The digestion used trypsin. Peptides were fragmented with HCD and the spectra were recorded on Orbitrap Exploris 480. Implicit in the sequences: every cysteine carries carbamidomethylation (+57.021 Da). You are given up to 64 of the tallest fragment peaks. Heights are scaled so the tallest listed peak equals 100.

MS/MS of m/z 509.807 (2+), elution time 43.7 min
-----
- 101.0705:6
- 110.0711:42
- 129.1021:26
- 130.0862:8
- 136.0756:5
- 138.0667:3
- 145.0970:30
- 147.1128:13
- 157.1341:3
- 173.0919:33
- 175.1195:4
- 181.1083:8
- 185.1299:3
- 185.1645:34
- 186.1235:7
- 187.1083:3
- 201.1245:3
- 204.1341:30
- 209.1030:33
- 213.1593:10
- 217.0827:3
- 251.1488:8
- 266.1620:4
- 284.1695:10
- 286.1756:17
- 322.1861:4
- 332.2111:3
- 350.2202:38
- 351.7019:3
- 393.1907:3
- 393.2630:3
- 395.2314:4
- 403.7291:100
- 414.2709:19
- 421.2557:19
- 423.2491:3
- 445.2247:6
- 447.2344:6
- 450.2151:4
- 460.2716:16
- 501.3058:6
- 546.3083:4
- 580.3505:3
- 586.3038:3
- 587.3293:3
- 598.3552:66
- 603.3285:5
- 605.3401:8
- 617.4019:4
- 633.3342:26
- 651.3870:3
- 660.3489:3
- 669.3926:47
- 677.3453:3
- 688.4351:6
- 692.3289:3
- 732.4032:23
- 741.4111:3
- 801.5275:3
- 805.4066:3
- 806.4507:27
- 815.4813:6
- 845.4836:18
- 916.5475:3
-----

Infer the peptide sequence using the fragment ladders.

The precursor is at m/z 509.807, its charge is 2+, and its neutral mass is 1017.599 Da.

y ladder, starting at 19.018 for water plus a proton, read from the C-terminus:
y1 147.1128: +128.0950 = K
y2 204.1341: +57.0213 = G
y4 414.2709: +210.1368 = a gap that could be L/I + P
y5 501.3058: +87.0349 = S
y6 598.3552: +97.0494 = P
y7 669.3926: +71.0374 = A
y8 806.4507: +137.0581 = H
Going from the last y ion to the whole peptide (MH+): 212.16 = a gap that could be L/I + V

The b ions, taken from the N-terminus, build up from a proton (1.007):
b2 213.1593: +212.1520 = a gap that could be L/I + V
b3 350.2202: +137.0609 = H
b4 421.2557: +71.0355 = A
b6 605.3401: +184.0844 = a gap that could be P + S
b8 815.4813: +210.1412 = a gap that could be L/I + P
The whole peptide (MH+ - H2O) lies 185.11 above the last b ion, matching a gap that could be G + K

Partial sequence: {212.1520}HAPS{210.1412}GK.

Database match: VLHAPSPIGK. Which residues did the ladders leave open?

- VL: calculated 212.152, observed 212.1520
- PI: calculated 210.137, observed 210.1412
Its calculated mass is 1017.597 Da, and the precursor gives 1017.599.

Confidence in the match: very strong
Peak annotations: 403.7291 y8²⁺; 598.3552 y6; 669.3926 y7; 110.0711 immonium H; 350.2202 b3; 185.1645 a2; 209.1030 internal-HA; 204.1341 y2; 806.4507 y8; 129.1021 y1-H2O; 414.2709 y4; 421.2557 b4; 460.2716 y9²⁺; 147.1128 y1; 213.1593 b2; 605.3401 b6; 130.0862 y1-NH3; 181.1083 internal-HA-CO; 251.1488 internal-LH; 186.1235 y2-H2O; 501.3058 y5; 815.4813 b8; 322.1861 internal-LHA; 395.2314 internal-PSPI; 351.7019 b7²⁺; 393.2630 a4; 580.3505 y6-H2O; 587.3293 b6-H2O; 393.1907 internal-HAPS; 332.2111 b3-H2O; 651.3870 y7-H2O; 187.1083 y2-NH3
Apparently also in the isolation window: TALVSVYHK, charge 2, m/z 509.29; its peaks: 173.0919 b2; 284.1695 y2; 286.1756 b3; 447.2344 y3; 633.3342 y5; 732.4032 y6; 845.4836 y7